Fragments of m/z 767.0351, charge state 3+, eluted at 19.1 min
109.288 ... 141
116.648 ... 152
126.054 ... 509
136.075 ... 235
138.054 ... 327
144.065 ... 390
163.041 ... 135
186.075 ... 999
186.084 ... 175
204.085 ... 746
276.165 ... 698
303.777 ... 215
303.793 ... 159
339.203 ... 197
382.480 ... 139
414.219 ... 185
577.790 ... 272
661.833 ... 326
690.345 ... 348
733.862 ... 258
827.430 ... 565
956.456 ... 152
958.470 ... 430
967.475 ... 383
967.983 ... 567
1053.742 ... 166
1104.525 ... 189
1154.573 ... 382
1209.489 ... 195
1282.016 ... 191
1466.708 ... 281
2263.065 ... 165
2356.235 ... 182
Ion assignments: nothing assigned
Sequence: unidentified

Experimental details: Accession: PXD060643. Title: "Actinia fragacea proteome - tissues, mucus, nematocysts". Taxonomy: Actinia fragacea. Sample details: extract: SDT buffer protein extract, trypsin digest. Proteolytic enzyme: trypsin. Instrument: Q Exactive HF; fragmentation: HCD.